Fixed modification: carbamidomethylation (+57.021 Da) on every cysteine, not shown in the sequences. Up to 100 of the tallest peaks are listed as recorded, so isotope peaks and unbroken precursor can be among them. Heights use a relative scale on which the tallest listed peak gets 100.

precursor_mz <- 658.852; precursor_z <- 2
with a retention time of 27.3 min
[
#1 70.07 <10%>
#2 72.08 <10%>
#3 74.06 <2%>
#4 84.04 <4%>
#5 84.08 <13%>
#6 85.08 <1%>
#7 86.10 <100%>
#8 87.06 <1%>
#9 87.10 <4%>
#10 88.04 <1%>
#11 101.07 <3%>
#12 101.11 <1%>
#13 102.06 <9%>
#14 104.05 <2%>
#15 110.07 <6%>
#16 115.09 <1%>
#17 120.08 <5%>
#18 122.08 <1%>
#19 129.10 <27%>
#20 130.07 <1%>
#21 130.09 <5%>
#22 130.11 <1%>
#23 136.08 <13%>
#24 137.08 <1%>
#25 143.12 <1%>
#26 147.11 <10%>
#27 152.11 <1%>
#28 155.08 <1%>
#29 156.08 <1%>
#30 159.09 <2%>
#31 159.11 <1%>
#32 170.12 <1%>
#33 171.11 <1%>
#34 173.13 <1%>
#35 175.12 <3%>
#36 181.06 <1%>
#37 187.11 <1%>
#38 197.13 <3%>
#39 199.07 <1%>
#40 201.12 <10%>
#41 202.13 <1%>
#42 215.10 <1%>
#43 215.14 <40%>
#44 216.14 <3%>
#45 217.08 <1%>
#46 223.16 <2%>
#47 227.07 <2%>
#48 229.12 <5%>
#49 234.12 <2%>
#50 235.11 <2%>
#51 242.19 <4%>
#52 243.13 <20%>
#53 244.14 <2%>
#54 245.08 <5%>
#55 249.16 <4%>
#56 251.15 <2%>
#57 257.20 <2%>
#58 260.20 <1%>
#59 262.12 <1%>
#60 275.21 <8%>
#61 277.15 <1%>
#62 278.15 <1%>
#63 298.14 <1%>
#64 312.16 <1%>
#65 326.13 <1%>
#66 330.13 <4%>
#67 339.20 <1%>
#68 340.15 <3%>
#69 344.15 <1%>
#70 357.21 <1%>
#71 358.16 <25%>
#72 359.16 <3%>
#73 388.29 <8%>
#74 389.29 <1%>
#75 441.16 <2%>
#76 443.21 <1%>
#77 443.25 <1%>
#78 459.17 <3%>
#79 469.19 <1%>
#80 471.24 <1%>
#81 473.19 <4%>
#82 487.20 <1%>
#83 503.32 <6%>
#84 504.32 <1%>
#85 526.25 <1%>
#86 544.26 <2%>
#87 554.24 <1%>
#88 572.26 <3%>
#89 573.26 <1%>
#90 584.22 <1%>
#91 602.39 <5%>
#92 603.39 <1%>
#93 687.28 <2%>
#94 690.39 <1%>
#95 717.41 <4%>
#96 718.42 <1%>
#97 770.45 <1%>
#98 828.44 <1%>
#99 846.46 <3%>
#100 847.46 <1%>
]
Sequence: LEDLEDVDLKK, probability 0.99
Modifications: none; Calculated monoisotopic mass: 1315.6871 Da; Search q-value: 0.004; From protein: NACHT, LRR and PYD domains-containing protein 3 (Nlrp3, Q8R4B8); Protein positions: 12-22; Residues the ladder does not order: L1-E2
Peak identities: y1 at 147.11, y2 at 275.21, y3 at 388.29, y4 at 503.32, y5 at 602.39, y6 at 717.41, y7 at 846.46, b2 at 243.13, b3 at 358.16, b4 at 471.24, y1-18 at 129.10, y1-17 at 130.09, y2-18 at 257.20, y7-18 at 828.44, b3-18 at 340.15, a2 at 215.14, a4 at 443.25, int DV-28 at 187.11, int DL-28 at 201.12, int DV at 215.10, int ED-28 at 217.08, int ED-18 at 227.07, int DL at 229.12, int LK at 242.19, int ED at 245.08, int EDV-18 at 326.13, int DVD at 330.13, int EDV at 344.15, int DLK at 357.21, int DVDL at 443.21, int EDVD at 459.17, int DLED at 473.19, int EDLE at 487.20, imm(V) at 72.08, imm(E-18) at 84.04, imm(K-17) at 84.08, imm(L/I) at 86.10, imm(D) at 88.04, imm(K) at 101.11, imm(E) at 102.06, imm(K-17)+i at 85.08, imm(L/I)+i at 87.10, y1-18+i at 130.11, int DL-28+i at 202.13, a2+i at 216.14, b2+i at 244.14, b3+i at 359.16, y3+i at 389.29, y4+i at 504.32, y5+i at 603.39, y6+i at 718.42, y7+i at 847.46

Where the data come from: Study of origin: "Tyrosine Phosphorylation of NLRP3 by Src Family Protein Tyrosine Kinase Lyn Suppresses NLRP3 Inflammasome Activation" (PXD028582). The sample derives from Mus musculus. Digestion of the proteins employed trypsin. The spectra were recorded on Q Exactive HF.